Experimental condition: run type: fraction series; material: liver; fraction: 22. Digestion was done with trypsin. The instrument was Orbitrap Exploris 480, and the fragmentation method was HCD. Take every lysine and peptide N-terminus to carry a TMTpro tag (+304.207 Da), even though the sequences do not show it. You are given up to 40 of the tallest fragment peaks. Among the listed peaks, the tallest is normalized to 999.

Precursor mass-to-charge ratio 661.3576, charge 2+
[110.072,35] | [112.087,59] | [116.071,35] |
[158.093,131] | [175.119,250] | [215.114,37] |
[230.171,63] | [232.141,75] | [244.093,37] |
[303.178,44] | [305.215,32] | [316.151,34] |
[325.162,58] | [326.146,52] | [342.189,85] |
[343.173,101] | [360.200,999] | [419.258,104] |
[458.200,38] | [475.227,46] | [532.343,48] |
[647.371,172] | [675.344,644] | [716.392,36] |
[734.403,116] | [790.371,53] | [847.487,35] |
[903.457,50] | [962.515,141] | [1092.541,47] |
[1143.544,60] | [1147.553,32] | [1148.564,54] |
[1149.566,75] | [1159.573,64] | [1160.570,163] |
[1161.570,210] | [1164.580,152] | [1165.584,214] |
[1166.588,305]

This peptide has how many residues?
A total of 9 residues.

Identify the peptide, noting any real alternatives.
NLDSLDQGR - 99%

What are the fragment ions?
{"y1": 175.119, "y2": 232.141, "y3": 360.200, "y4": 475.227, "y6": 675.344, "y7": 790.371, "y8": 903.457, "b1": 419.258, "b2": 532.343, "b3": 647.371, "b4": 734.403, "b5": 847.487, "b6": 962.515, "y1-NH3": 158.093, "y2-NH3": 215.114, "y3-H2O": 342.189, "y3-NH3": 343.173, "y4-NH3": 458.200, "b4-H2O": 716.392, "internal-DQ": 244.093, "internal-LDS": 316.151, "Imm-R-NH3": 112.087, "intact tag": 305.215}

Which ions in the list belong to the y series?
y1, y2, y3, y4, y6, y7 and y8.

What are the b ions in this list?
b1, b2, b3, b4, b5 and b6.

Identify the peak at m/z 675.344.
The ion observed at m/z 675.344 is y6. It represents the last 6 residues (SLDQGR), charge 1+.

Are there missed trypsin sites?
Count: 0.